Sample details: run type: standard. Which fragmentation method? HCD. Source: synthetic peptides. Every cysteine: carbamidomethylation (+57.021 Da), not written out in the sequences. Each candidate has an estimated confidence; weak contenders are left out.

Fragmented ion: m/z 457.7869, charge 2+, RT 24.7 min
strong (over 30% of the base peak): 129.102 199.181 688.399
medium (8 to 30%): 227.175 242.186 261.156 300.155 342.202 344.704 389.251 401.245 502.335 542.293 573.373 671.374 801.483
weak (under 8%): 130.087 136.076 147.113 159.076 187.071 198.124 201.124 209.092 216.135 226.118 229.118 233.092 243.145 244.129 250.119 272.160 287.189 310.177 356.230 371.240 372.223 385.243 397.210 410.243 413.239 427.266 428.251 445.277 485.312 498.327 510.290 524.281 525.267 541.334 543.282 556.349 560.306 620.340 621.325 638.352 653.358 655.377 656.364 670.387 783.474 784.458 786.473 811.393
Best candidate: LLDALKNK, probability 99%
PTMs: none
Molecular formula: C41H75N11O12
Share of listed intensity explained: 88%
Residues the ladder does not order: none
Peaks accounted for:
ion	m/z
y1+	147.11
y2+	261.16
y3+	389.25
y4+	502.34
y5+	573.37
y5++	287.19
y6+	688.40
y6++	344.70
y7+	801.48
y7++	401.25
b2+	227.18
b3+	342.20
b4+	413.24
y1-H2O+	129.10
y1-NH3+	130.09
y2-H2O+	243.15
y2-NH3+	244.13
y3-H2O+	371.24
y3-NH3+	372.22
y4-NH3+	485.31
y5-NH3+	556.35
y6-H2O+	670.39
y6-NH3+	671.37
y7-H2O+	783.47
y7-NH3+	784.46
a2+	199.18
a4+	385.24
int(DA-CO)	159.08
int(DA)	187.07
int(LD-CO)	201.12
int(LD)	229.12
int(LK)	242.19
int(LDA)	300.16
int(LKN)	356.23
int(ALKN)	427.27
int(DALK)	428.25